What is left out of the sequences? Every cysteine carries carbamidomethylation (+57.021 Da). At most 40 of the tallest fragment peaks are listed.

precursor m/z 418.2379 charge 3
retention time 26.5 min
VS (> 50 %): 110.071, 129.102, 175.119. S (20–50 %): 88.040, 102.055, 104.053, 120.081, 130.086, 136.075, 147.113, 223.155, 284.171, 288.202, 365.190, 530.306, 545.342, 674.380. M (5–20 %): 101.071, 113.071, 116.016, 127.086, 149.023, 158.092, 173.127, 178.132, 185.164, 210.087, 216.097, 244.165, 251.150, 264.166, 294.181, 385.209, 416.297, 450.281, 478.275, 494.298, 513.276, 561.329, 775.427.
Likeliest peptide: HIGGLTEEKLR (high, 99%)
Mods: none | Backbone bonds with an ion: 8 of 10 | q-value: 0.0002 | Precursor neutral mass: 1251.692 Da | Residues the ladder does not order: H1-I2
Fragment assignments:
| m/z | ion |
|---|---|
| 110.071 | imm. H |
| 175.119 | y1 |
| 288.202 | y2 |
| 223.155 | a2 |
| 102.055 | imm. E |
| 545.342 | y4 |
| 365.190 | b4 |
| 674.380 | y5 |
| 158.092 | y1-NH3 |
| 251.150 | b2 |
| 775.427 | y6 |
| 478.275 | b5 |
| 416.297 | y3 |
| 450.281 | a5 |
| 264.166 | y4-H2O^2+ |

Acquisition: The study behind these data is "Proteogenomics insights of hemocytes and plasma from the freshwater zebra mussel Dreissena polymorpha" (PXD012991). This sample is of Dreissena polymorpha origin. Cleavage enzyme: trypsin. Instrument: Q Exactive.